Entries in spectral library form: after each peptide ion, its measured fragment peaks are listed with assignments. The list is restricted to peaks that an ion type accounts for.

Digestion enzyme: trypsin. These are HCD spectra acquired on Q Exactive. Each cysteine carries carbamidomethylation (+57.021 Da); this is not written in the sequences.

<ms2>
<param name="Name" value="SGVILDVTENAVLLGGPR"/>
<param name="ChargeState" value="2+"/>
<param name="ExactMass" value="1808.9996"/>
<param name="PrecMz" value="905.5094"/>
<peak_mz>1126.623 1340.719 244.130 1025.566 896.524 386.213 1225.693 1453.799 357.216 499.302 175.119</peak_mz>
<ab>100 91 90 64 59 59 53 52 52 44 25</ab>
<ann>"y11" "y13" "b3" "y10" "y9" "y4" "y12" "y14" "b4" "y5" "y1"</ann>
</ms2>
Confidence in the match: 0.99

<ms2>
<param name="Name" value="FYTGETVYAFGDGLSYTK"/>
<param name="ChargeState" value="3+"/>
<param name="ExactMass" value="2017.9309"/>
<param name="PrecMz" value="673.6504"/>
<peak_mz>840.412 987.485 668.364 783.389 201.124 283.146 1058.523 498.257 780.360 248.161 411.225 681.294 147.113 207.113 798.368 288.120 451.185 320.126 205.098 611.338 311.140 270.109 1221.576 235.109 822.397 230.151 183.114 173.129 258.146 394.178 173.057</peak_mz>
<ab>100 43 39 35 31 31 30 24 21 19 15 15 14 14 13 12 10 9 9 9 8 8 8 8 8 7 7 7 7 6 6</ab>
<ann>"y8" "y9" "y6" "y7" "int TV" "a2" "y10" "y4" "b7-H2O" "y2" "y3" "b6-H2O" "y1" "int YA-CO" "b7" "int TGE" "int YTGE" "int FGD" "int FG" "y5" "b2" "int TGE-H2O" "y11" "int YA" "y8-H2O" "y2-H2O" "int TV-H2O" "int TV-CO" "int GLS" "b3-H2O" "int GD"</ann>
</ms2>
Confidence in the match: 0.99